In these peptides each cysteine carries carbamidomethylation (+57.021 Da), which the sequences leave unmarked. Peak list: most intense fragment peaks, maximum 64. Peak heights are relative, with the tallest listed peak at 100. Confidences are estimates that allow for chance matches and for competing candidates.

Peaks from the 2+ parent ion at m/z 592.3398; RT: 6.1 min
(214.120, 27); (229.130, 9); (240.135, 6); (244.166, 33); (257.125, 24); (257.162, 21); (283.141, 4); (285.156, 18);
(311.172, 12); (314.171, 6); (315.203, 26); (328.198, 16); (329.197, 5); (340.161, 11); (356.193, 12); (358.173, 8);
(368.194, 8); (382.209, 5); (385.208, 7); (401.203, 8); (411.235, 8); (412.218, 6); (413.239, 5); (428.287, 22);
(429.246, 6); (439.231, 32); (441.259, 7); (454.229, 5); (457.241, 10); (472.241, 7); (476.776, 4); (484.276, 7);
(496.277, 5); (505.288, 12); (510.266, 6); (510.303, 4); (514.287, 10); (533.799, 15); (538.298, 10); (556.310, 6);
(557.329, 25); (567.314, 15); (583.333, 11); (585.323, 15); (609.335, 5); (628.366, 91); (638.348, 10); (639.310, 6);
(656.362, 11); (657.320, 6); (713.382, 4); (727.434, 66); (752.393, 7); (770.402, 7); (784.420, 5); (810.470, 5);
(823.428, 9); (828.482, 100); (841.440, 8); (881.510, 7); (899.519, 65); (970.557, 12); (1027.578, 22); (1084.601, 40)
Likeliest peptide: VGGAATVAELAPK
Conf.: 99%
PTMs: none
Molecular formula: C52H90N14O17
Calculated monoisotopic mass: 1182.6608 Da
Precursor mass error: +3.6 ppm
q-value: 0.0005
Protein: Beta-xylanase (Cthe_1838, A3DGI0)
Protein positions: 209-221
Species: Acetivibrio thermocellus
Observed mass: 1182.665 Da
Peak annotations:
214.120,b3
244.166,y2
257.125,GGAA internal
257.162,a4
285.156,b4
314.171,AEL internal
315.203,y3
328.198,a5
356.193,b5
385.208,AELA internal
401.203,TVAE internal
413.239,VAEL internal
428.287,y4
429.246,a6
439.231,b6-H2O
441.259,y9-H2O^2
457.241,b6
476.776,y10-H2O^2
505.288,y11-H2O^2
533.799,y12-H2O^2
538.298,b7-H2O
556.310,b7
557.329,y5
583.333,parent-H2O^2
609.335,b8-H2O
628.366,y6
727.434,y7
810.470,y8-H2O
828.482,y8
881.510,y9-H2O
899.519,y9
970.557,y10
1027.578,y11
1084.601,y12

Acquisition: The origin of the sample is Acetivibrio thermocellus DSM 2360. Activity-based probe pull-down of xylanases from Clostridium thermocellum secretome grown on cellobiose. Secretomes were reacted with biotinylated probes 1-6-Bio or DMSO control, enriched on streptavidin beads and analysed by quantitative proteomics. Sample details: strain: DSM 2360; material: secretome; medium: MTC medium with cellobiose. The sample was digested using trypsin. Instrument for these spectra: timsTOF HT.